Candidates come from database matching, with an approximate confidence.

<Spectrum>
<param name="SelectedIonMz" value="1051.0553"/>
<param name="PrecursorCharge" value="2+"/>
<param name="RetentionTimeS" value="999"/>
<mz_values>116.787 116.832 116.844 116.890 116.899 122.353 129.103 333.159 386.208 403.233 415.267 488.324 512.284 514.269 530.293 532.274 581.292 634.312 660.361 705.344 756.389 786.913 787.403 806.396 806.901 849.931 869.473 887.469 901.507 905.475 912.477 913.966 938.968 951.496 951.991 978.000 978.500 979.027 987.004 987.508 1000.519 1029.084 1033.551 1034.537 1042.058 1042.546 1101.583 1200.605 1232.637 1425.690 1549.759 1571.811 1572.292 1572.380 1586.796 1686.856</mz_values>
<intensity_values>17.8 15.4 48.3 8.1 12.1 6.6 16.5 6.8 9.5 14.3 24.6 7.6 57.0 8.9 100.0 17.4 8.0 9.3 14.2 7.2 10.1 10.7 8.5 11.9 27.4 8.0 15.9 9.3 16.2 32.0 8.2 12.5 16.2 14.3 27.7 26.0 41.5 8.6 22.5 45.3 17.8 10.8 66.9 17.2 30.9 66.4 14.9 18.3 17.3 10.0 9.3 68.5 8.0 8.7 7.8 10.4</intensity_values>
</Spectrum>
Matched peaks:
530.293,b5
1571.811,y13
1042.546,parent-NH3^2+
512.284,b5-H2O
987.508,y17^2+ 13C
978.500,y17-NH3^2+
1042.058,parent-H2O^2+
951.991,y16^2+ 13C
978.000,b17^2+
415.267,b4
987.004,y17^2+
1200.605,b11
1000.519,b9
532.274,y4
1232.637,y10
129.103,y1-H2O
901.507,y7
869.473,b8
1101.583,y9
951.496,y16^2+
403.233,y3
660.361,y5
913.966,b16^2+
1686.856,y14
756.389,b7
386.208,y3-NH3
514.269,y4-H2O
849.931,b15^2+
Possible identities:
1. KASKDPELMAELQKEQQK [secure]
PTMs: none | Chemical formula: C89H153N25O31S | Theoretical neutral mass: 2100.0885 Da | Mass error: +3.6 ppm | Share of listed intensity explained: 64% | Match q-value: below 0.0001 | From protein: Conserved hypothetical archaeal protein (MMP1030, Q6LYG1) | Protein positions: 70-87 | Taxon: Methanococcus maripaludis | Measured neutral mass: 2100.096 Da | Residues whose order the peaks leave open: S3-K4, P6-E7, A10-E11, L12-Q13

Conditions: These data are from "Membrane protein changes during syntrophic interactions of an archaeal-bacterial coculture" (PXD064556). Species in the dataset: Nitratidesulfovibrio vulgaris str. Hildenborough and Methanococcus maripaludis S2. The sample: treatment: monoculture; material: whole cells; medium: CCMA medium, anaerobic, 37 °C; time: stationary phase. The proteins had been digested by trypsin. Spectra were recorded on Orbitrap Exploris 480 using HCD fragmentation.